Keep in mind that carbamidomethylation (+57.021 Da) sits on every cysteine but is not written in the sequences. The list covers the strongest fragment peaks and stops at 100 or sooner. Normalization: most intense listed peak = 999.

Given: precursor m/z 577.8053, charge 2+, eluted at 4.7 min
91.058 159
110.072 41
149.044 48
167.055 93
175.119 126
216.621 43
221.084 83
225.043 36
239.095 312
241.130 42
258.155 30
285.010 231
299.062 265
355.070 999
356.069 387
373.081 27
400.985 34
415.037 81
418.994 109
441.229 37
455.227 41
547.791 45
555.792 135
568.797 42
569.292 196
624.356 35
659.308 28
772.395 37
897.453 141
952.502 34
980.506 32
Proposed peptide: TRGSEQLHAR
Certainty: 0.99
Mods: none
Matched intensity: 19%
Backbone bonds with an ion: 6 of 9
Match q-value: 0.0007
Protein match: Glutamate-1-semialdehyde aminotransferase (Aminomutase), PLP-dependent (FRAAL6024, Q0RD26)
Residues: 35-44
Order not fixed by the main ion series: T1-R2, G3-E5
Peak assignments:
110.07 → imm(H)
175.12 → y1
241.13 → b2-NH3
258.16 → b2
455.23 → b8^2+
568.80 → precursor-H2O^2+
569.29 → precursor-NH3^2+
624.36 → y5
659.31 → b6
772.40 → b7
897.45 → y8

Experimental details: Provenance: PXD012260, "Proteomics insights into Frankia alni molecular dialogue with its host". Taxonomy: Frankia alni ACN14a. For digestion, trypsin was used. MS used: Q Exactive.